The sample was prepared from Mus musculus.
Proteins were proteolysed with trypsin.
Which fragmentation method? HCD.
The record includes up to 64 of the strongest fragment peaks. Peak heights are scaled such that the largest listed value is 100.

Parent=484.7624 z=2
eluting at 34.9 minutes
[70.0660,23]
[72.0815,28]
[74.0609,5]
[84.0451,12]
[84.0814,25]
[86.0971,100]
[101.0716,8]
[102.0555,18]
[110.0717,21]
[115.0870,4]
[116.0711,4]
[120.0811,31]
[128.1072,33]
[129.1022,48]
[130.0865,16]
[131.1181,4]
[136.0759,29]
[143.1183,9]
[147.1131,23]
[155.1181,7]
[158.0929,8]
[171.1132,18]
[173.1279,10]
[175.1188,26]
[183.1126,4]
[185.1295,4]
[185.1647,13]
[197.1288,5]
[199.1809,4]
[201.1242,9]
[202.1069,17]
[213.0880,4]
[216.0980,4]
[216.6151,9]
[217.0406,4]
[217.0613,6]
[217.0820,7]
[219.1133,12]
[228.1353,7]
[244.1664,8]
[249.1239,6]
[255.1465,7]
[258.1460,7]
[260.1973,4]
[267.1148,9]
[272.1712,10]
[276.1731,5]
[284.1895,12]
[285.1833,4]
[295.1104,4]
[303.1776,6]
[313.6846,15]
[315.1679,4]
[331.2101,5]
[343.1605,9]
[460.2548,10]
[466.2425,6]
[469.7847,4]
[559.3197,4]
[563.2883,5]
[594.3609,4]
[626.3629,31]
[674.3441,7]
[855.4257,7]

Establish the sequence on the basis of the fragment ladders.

Since the precursor at m/z 484.7624 has charge 2+, its neutral mass is 967.510 Da.

y series, reading in from the C-terminus, initial value water plus a proton (19.018):
y1 175.1188: +156.1010 = R
y2 272.1712: +97.0524 = P
y? 626.3629: +354.1917 = a gap of unknown composition
y? 855.4257: +229.0628 = perhaps D + N (order unknown)
The whole peptide (MH+) lies 113.09 above the last y ion, matching L/I

Reading the b ions from the N-terminus, with a proton (1.007) as the start:
b2 171.1132: +170.1059 = perhaps A + V, or G + L/I (order unknown)
b3 228.1353: +57.0221 = G
b4 343.1605: +115.0252 = D

Across the two ladders, b 171.1132 to the complement of y 855.4257: 57.01 = G

These singly charged ions give only part of the sequence: LGGD[gap 354.1917]PR. Mass does not tell L from I, so L stands for either.

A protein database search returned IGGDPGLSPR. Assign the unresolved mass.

- PGLS: calculated 354.190, observed 354.1917
Total: 967.509 Da calculated, 967.510 Da from the precursor.

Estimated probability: 99%
Fragment ions: Imm-P 70.0660, Imm-L/I 86.0971, a2+ 143.1183, y1-NH3+ 158.0929, b2+ 171.1132, y1+ 175.1188, b3+ 228.1353, y2-NH3+ 255.1465, int GLS 258.1460, y2+ 272.1712, y6++ 313.6846, a4+ 315.1679, b4+ 343.1605, y6+ 626.3629, y9+ 855.4257